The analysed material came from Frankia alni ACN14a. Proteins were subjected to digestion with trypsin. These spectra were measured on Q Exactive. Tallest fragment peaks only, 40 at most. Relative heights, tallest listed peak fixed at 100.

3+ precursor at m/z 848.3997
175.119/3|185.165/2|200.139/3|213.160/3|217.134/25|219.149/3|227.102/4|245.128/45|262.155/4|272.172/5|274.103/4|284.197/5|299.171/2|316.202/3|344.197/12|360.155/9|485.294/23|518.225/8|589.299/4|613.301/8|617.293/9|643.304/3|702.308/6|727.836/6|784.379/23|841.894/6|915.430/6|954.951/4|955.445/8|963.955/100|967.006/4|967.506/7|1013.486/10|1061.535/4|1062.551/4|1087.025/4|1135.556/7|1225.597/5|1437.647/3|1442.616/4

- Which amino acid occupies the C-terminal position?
  R, arginine.

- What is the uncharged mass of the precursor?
  Take the m/z, subtract 1.00728, multiply what remains by 3, and you get 2542.177 Da.

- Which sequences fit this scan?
  SGEPFVPFDIGGDYAEYVDGRPR
ID confidence: 99%

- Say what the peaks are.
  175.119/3 [y1]|185.165/2 [?]|200.139/3 [?]|213.160/3 [?]|217.134/25 [internal-PF-CO]|219.149/3 [?]|227.102/4 [internal-EP]|245.128/45 [internal-PF]|262.155/4 [?]|272.172/5 [y2]|274.103/4 [b3]|284.197/5 [?]|299.171/2 [?]|316.202/3 [?]|344.197/12 [internal-PFV]|360.155/9 [internal-PFD]|485.294/23 [y4]|518.225/8 [b5]|589.299/4 [a6]|613.301/8 [y10(2+)]|617.293/9 [b6]|643.304/3 [?]|702.308/6 [?]|727.836/6 [y13(2+)]|784.379/23 [y14(2+)]|841.894/6 [y15(2+)]|915.430/6 [y16(2+)]|954.951/4 [y17-H2O(2+)]|955.445/8 [y17-NH3(2+)]|963.955/100 [y17(2+)]|967.006/4 [?]|967.506/7 [?]|1013.486/10 [y18(2+)]|1061.535/4 [?]|1062.551/4 [?]|1087.025/4 [y19(2+)]|1135.556/7 [y20(2+)]|1225.597/5 [y10]|1437.647/3 [y13-NH3]|1442.616/4 [?]

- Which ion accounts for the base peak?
  m/z 963.955 is due to y17(2+), that is, the last 17 residues (PFDIGGDYAEYVDGRPR), charge 2+.

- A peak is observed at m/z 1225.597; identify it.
  The peak at m/z 1225.597 is the ion y10, which here means the last 10 residues (YAEYVDGRPR), charge 1+.

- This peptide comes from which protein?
  Beta-phosphoglucomutase (pgcM, Q0RBC9), residues 45 to 67.